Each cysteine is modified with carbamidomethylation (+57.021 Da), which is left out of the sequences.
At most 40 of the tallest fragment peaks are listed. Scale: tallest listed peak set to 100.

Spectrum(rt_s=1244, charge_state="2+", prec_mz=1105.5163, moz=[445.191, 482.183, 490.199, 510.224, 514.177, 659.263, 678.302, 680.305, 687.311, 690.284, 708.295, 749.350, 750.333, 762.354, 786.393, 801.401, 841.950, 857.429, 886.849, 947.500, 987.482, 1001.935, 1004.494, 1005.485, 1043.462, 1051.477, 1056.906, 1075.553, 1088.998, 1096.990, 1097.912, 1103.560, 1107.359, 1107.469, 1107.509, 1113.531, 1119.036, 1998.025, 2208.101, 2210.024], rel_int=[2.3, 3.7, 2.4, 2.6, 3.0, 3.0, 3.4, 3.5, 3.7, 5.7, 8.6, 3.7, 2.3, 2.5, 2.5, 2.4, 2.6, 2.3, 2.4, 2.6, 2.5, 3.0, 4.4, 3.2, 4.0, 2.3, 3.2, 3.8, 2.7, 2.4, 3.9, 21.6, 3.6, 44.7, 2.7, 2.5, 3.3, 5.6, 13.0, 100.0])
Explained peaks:
mz,ion
482.18,y3
749.35,y6
1107.47,y9
857.43,b8
1004.49,b9
1103.56,b10
786.39,y7-CH4SO
1096.99,prec-NH3^2
2210.02,prec
Sequences that fit:
1. LVLEDETGFVPCTPLGCM[+15.9949]R | 90%
Mods: oxidation on M18
Backbone bonds with an ion: 5 of 18
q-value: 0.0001
Source protein: Bifunctional protein FolD (folD, B2UM17)
Position in protein: 128-146
Organism: Akkermansia muciniphila
Residues the ladder does not order: L1-G8, P11-T13, P14-G16, C17-R19

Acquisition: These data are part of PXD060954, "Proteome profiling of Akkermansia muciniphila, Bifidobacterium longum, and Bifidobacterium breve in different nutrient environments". The origin of the sample is Akkermansia muciniphila ATCC BAA-835. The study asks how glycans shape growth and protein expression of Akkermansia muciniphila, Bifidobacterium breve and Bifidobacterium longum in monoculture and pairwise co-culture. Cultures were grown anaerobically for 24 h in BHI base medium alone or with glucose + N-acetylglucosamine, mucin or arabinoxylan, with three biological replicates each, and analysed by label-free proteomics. Sample details: strain: ATCC BAA-835; treatment: monoculture; medium: BHI base medium; material: cell pellet; time: 24 h. Enzyme: trypsin. The instrument used was timsTOF Pro.